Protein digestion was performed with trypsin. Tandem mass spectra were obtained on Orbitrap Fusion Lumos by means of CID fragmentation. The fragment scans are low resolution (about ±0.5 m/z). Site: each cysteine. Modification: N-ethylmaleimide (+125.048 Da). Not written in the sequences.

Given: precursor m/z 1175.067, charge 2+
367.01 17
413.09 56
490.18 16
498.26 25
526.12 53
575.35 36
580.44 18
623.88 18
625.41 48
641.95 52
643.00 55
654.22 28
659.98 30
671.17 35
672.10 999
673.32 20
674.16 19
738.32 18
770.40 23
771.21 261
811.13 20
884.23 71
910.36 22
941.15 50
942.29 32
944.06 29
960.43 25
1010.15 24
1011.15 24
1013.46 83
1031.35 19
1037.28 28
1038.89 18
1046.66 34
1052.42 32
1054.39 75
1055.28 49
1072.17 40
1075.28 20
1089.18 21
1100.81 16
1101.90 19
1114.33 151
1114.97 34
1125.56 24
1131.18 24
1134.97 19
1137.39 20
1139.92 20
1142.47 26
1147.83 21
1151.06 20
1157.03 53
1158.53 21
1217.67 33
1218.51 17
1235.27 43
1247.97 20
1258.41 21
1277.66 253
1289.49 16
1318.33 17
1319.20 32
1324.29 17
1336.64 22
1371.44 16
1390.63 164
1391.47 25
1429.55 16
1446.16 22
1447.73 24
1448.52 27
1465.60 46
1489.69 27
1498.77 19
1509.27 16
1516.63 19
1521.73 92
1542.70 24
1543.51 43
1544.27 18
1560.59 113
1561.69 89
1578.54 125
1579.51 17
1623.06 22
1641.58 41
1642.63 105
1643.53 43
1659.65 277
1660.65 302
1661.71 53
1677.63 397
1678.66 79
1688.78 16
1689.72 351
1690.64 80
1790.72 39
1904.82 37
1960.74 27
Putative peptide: GNTGDNTPAMLYTEIVPGEQ[Deamidated]IK
Conf.: very likely
Other contenders: none in contention
Modified residues: deamidation on Q20 | Chemical formula: C101H161N25O37S | Monoisotopic mass: 2348.1206 Da | Intensity explained: 71% | Neutral mass: 2348.119 Da
What each peak is: 575.35 (y(5)) | 643.00 (b(7)-NH3) | 654.22 (y(6)-H2O) | 659.98 (b(7)) | 672.10 (y(6)) | 771.21 (y(7)) | 811.13 (b(9)-NH3) | 884.23 (y(8)) | 941.15 (b(10)-H2O) | 1013.46 (y(9)) | 1054.39 (b(11)-H2O) | 1072.17 (b(11)) | 1114.33 (y(10)) | 1235.27 (b(12)) | 1277.66 (y(11)) | 1390.63 (y(12)) | 1391.47 (y(12) iso1) | 1448.52 (b(14)-NH3) | 1465.60 (b(14)) | 1521.73 (y(13)) | 1560.59 (b(15)-H2O) | 1561.69 (b(15)-H2O iso1) | 1578.54 (b(15)) | 1579.51 (b(15) iso1) | 1659.65 (b(16)-H2O) | 1660.65 (b(16)-H2O iso1) | 1677.63 (b(16)) | 1678.66 (b(16) iso1) | 1689.72 (y(15)) | 1690.64 (y(15) iso1) | 1790.72 (y(16)) | 1904.82 (y(17)) | 1960.74 (b(19))